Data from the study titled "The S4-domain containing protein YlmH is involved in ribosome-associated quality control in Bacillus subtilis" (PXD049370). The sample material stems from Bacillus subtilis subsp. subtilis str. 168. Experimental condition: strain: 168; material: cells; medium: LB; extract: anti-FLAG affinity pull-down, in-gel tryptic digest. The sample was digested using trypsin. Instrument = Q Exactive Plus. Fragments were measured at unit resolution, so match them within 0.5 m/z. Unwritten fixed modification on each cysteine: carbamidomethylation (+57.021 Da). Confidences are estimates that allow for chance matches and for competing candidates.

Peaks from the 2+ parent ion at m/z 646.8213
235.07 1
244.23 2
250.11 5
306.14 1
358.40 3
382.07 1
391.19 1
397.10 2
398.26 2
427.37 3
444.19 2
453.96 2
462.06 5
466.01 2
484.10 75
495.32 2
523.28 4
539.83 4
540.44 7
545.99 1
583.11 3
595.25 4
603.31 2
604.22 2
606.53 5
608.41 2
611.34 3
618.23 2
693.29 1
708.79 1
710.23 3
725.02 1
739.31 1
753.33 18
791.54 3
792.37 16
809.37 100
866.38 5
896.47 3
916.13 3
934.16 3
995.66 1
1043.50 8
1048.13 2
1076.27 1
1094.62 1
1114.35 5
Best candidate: LGANAILGVSM(ox)AC [99%]
PTMs: oxidation on M11
Chemical formula: C53H93N15O18S2
Calculated monoisotopic mass: 1291.6264 Da
Error: +1.2 ppm
Intensity explained: 79%
Bond coverage: 7 of 12
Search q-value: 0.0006
From protein: Enolase (eno, P37869)
Measured neutral mass: 1291.628 Da
Peptide ends: one end was not made by the enzyme
Stretches of unproven order: L1-A5, L7-G8
Fragment matches:
250.11 → y2
484.10 → y4
583.11 → y5
753.33 → y7
866.38 → y8
427.37 → b5
540.44 → b6
710.23 → b8
809.37 → b9
896.47 → b10
1043.50 → b11
1114.35 → b12
523.28 → b6-17
791.54 → b9-18
792.37 → b9-17